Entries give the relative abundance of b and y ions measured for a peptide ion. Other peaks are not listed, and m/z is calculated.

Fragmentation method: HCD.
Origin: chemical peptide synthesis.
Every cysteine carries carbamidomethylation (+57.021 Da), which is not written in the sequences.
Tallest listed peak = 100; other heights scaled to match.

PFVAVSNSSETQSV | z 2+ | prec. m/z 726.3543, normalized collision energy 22
[118.0863,8] = y1
[205.1183,100] = y2
[245.1284,17] = b2
[333.1768,20] = y3
[344.1969,31] = b3
[415.2340,44] = b4
[434.2245,26] = y4
[514.3024,90] = b5
[601.3344,19] = b6
[650.2991,24] = y6
[802.4094,18] = b8
[851.3741,9] = y8
[889.4414,7] = b9
[938.4061,41] = y9
[1018.4840,47] = b10
[1037.4746,9] = y10
[1119.5317,22] = b11
[1247.5902,38] = b12

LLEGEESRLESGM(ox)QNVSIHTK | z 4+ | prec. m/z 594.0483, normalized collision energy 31
[147.1128,21] = y1
[227.1754,72] = b2
[248.1605,27] = y2
[356.2180,7] = b3
[385.2194,42] = y3
[399.7271,3] = y7 2+
[457.7325,3] = b8 2+
[463.7563,5] = y8 2+
[498.3035,13] = y4
[537.2740,14] = y9 2+
[565.7848,8] = y10 2+
[585.3355,100] = y5
[609.3008,11] = y11 2+
[650.8226,5] = b12 2+
[654.3179,3] = y17 3+
[673.3251,16] = y18 3+
[684.4039,44] = y6
[709.3443,6] = b19 3+
[716.3393,24] = y19 3+
[724.3403,10] = b13 2+
[754.0340,7] = y20 3+
[798.4468,39] = y7
[851.9307,11] = y15 2+
[914.4578,5] = b8
[916.4520,14] = y16 2+
[926.5054,16] = y8
[980.9733,4] = y17 2+
[1009.4840,25] = y18 2+
[1073.5408,4] = y9
[1074.0052,4] = y19 2+
[1130.5474,4] = y20 2+
[1130.5623,4] = y10
[1156.5845,3] = b10
[1217.5942,3] = y11

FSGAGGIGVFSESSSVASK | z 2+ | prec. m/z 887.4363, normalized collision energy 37
[147.1128,53] = y1
[234.1448,58] = y2
[235.1077,50] = b2
[292.1292,73] = b3
[305.1819,100] = y3
[363.1663,21] = b4
[404.2504,52] = y4
[491.2824,76] = y5
[578.3144,41] = y6
[647.3148,21] = b8
[665.3464,82] = y7
[794.3890,34] = y8
[881.4211,72] = y9
[1028.4895,81] = y10
[1127.5579,21] = y11
[1184.5793,93] = y12
[1411.7063,24] = y15